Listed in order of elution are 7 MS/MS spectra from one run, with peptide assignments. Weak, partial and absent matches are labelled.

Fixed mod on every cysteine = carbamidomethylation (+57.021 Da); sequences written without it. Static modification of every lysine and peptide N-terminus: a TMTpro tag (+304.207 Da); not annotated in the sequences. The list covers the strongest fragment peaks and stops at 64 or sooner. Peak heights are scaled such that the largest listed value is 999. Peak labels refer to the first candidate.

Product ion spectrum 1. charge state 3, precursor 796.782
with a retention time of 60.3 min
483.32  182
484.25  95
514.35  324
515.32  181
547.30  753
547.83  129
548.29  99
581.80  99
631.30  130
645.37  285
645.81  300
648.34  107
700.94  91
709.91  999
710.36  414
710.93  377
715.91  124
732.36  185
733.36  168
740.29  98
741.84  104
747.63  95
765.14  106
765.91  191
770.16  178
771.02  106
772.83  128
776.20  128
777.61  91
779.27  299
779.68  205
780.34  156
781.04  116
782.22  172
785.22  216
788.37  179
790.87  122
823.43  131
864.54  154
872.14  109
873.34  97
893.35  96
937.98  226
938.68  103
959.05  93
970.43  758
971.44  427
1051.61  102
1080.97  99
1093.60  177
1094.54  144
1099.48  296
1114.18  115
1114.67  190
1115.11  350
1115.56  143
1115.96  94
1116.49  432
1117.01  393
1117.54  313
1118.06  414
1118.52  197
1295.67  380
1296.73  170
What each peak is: 483.32 b3++ | 514.35 y4 | 547.30 b4++ | 645.37 b6++ | 648.34 y11++ | 709.91 b7++ | 790.87 p-H2O+++ | 937.98 b11++ | 970.43 y8 | 971.44 y8 iso1 | 1093.60 b4 | 1094.54 b4 iso1 | 1099.48 y9 | 1295.67 y11 | 1296.73 y11 iso1
Best match: KVEQPVEPETEPELR
Certainty: secure, 99%
Explained intensity: 38% | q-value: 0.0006 | Precursor neutral mass: 2387.324 Da | Termini: one end was not made by the enzyme

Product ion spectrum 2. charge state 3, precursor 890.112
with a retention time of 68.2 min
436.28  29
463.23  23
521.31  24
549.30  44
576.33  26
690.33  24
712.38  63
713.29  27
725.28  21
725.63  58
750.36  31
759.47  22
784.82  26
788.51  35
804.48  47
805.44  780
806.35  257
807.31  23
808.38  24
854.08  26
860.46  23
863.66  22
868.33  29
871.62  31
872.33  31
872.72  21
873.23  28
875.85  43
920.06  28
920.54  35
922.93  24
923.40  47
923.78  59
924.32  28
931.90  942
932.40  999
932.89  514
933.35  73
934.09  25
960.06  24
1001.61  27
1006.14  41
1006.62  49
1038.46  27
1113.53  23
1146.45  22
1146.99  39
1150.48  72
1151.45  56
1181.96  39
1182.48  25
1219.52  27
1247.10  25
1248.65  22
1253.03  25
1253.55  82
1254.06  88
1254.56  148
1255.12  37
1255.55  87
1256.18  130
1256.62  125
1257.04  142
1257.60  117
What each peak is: 463.23 b2 | 576.33 b3 | 690.33 b4 | 750.36 y6 | 805.44 b5 | 806.35 b5 iso1 | 932.40 y16++ | 1150.48 y10 | 1151.45 y10 iso1
Best match: ASLNDPLCSVRPSSETCNSIR picked at isotope +1
Certainty: secure, 99%
Explained intensity: 37% | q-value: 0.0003 | Precursor neutral mass: 2667.314 Da (M+1 peak)

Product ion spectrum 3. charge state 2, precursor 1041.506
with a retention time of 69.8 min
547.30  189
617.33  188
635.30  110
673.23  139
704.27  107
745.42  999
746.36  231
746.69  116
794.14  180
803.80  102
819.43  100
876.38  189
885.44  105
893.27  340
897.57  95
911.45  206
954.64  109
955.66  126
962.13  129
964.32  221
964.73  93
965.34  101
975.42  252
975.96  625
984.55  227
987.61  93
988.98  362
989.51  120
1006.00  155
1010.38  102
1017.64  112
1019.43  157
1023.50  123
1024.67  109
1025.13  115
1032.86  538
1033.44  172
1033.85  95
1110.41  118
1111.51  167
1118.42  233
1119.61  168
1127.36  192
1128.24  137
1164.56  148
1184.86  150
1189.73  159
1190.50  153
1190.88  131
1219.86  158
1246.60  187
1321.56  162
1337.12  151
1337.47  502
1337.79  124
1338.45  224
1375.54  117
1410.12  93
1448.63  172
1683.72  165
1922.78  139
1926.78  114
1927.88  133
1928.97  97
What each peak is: 617.33 b4 | 673.23 y5 | 745.42 b5 | 746.36 b5 iso1 | 893.27 y7 | 955.66 b7 | 964.32 y8 | 975.96 b15++ | 1032.86 p-H2O++ | 1127.36 y9 | 1128.24 y9 iso1 | 1189.73 b9 | 1246.60 b10 | 1337.47 y11 | 1683.72 b13
Best match: GIAAQPLYAGYCNHEN
Certainty: secure, 99%
Explained intensity: 40% | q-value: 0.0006 | Precursor neutral mass: 2080.997 Da | Termini: one end was not made by the enzyme

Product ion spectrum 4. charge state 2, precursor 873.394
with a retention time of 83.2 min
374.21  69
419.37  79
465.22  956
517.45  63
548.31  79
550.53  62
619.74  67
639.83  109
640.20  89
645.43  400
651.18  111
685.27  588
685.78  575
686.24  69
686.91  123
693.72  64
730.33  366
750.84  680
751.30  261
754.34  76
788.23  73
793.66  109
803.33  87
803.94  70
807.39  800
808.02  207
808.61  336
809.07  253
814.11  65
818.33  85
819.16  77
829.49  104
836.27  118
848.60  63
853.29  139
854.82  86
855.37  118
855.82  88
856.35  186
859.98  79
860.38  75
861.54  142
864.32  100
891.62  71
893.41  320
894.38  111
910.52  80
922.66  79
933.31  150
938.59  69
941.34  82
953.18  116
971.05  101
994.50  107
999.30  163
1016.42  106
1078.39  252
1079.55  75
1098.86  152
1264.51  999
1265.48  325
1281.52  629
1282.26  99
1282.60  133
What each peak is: 465.22 b1 | 651.18 y5-NH3 | 730.33 b4 | 836.27 y7-NH3 | 853.29 y7 | 864.32 p-H2O++ | 893.41 b5 | 894.38 b5 iso1 | 999.30 y8-NH3 | 1016.42 y8 | 1078.39 b7 | 1079.55 b7 iso1 | 1264.51 y11-NH3 | 1265.48 y11-NH3 iso1 | 1281.52 y11
Best match: CPPAYGQCMMLN
Certainty: probable, 85%
Explained intensity: 38% | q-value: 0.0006 | Precursor neutral mass: 1744.773 Da | Termini: one end was not made by the enzyme

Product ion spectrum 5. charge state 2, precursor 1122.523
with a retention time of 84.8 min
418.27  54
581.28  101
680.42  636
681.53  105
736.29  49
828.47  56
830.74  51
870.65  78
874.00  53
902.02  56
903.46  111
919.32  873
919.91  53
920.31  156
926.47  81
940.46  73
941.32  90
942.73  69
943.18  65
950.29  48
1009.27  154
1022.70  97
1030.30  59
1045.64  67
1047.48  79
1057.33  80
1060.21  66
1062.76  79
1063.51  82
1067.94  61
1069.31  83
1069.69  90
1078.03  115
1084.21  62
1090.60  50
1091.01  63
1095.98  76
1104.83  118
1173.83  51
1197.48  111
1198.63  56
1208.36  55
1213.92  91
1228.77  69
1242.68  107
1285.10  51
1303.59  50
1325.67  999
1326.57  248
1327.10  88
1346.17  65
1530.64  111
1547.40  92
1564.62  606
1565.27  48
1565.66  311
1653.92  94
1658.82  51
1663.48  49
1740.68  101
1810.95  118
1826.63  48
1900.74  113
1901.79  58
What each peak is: 418.27 b1 | 581.28 b2 | 680.42 b3 | 681.53 b3 iso1 | 919.32 y8 | 940.46 b5 | 1030.30 y10-NH3 | 1047.48 y10 | 1069.69 b6 | 1197.48 b7 | 1198.63 b7 iso1 | 1325.67 b9 | 1326.57 b9 iso1 | 1564.62 y14 | 1653.92 b12 | 1663.48 y15 | 1740.68 b13 | 1826.63 y16 | 1900.74 b14 | 1901.79 b14 iso1
Best match: LYVPYEQGAPCASCPNN
Certainty: secure, 99%
Explained intensity: 56% | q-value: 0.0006 | Precursor neutral mass: 2243.031 Da | Termini: one end was not made by the enzyme

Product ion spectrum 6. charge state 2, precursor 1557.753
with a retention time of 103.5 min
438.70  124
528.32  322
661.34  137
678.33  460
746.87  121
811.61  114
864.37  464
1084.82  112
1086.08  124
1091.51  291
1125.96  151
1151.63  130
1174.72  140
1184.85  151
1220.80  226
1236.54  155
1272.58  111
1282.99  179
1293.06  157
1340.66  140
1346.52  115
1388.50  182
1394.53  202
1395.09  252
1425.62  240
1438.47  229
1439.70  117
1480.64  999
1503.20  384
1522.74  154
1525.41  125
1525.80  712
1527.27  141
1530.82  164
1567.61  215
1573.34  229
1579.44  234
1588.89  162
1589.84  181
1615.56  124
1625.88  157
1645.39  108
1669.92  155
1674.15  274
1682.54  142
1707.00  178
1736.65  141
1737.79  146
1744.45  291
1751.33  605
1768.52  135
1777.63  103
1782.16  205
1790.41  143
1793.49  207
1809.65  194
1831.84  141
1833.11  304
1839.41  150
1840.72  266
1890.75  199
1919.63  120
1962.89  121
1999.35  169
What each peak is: 661.34 y6-NH3 | 678.33 y6 | 1151.63 y10 | 1394.53 b10 | 1589.84 y14-NH3 | 1736.65 b13 | 1737.79 b13 iso1 | 1831.84 b14-H2O | 1962.89 b15
Best match: GNLGM[Oxidation]NCQQALQTLIQETDPGADYR picked at isotope +1
Certainty: uncertain, 55%
Precursor neutral mass: 3113.491 Da (M+1 peak)

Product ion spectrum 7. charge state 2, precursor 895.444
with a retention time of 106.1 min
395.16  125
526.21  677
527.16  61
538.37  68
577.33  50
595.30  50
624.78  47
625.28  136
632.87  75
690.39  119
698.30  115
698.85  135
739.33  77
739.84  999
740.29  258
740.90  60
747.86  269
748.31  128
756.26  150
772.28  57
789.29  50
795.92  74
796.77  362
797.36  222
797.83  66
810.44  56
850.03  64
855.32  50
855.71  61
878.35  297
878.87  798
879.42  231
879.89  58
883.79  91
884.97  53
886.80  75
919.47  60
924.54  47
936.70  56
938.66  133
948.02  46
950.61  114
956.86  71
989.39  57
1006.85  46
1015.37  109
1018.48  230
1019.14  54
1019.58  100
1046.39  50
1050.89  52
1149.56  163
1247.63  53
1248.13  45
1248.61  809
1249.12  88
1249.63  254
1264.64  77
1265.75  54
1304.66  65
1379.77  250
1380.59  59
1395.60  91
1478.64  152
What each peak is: 395.16 y3 | 526.21 y4 | 527.16 y4 iso1 | 625.28 y5 | 772.28 y6 | 919.47 b6 | 1018.48 b7 | 1247.63 b9-NH3 | 1264.64 b9 | 1265.75 b9 iso1 | 1395.60 b10
Best match: NLDSNAVM[Oxidation]VMVNY
Certainty: outside chance, 35%
Alternatives: NLDSNAVMVM[Oxidation]VNY, outside chance, 30%
Precursor neutral mass: 1788.873 Da

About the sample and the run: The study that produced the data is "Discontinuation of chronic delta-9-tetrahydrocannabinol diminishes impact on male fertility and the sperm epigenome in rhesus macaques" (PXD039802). The material is from Macaca mulatta. Sample details: run type: fraction series; material: seminal fluid; mixed conditions: pre-THC, moderate THC, heavy THC and post-discontinuation samples plus pooled reference. Digestion protease: trypsin. Measured on Orbitrap Fusion. Low-resolution MS/MS; allow 0.5 m/z on fragment masses.